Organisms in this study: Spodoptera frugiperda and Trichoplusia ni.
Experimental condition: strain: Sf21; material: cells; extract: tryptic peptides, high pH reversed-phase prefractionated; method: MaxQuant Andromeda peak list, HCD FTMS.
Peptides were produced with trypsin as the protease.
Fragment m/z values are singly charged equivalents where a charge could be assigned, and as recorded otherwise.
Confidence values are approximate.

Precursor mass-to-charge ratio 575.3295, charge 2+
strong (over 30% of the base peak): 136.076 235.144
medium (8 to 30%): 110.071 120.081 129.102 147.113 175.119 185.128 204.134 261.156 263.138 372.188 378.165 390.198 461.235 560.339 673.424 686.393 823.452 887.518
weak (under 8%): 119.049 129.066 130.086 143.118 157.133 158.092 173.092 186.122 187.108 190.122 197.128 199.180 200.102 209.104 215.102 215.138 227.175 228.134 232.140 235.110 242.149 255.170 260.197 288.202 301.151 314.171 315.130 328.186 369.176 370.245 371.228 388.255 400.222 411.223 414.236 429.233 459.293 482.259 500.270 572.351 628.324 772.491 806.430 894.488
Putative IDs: {"YVDVLTAQLK": "99%"}
Modifications: none
Theoretical neutral mass: 1148.6441 Da
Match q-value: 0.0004
Order taken from the database: Y1-V2
Fragment annotation:
mz,ion
147.113,y(1)
260.197,y(2)
388.255,y(3)
459.293,y(4)
560.339,y(5)
673.424,y(6)
772.491,y(7)
887.518,y(8)
263.138,b(2)
378.165,b(3)
129.102,y(1)-H2O
130.086,y(1)-NH3
370.245,y(3)-H2O
371.228,y(3)-NH3
235.144,a(2)
173.092,internal TA
187.108,internal VD-CO
197.128,internal LT-H2O
200.102,internal AQ
215.102,internal VD
215.138,internal LT
242.149,internal QL
301.151,internal TAQ
314.171,internal VDV
328.186,internal DVL
414.236,internal LTAQ
429.233,internal DVLT
136.076,Imm-Y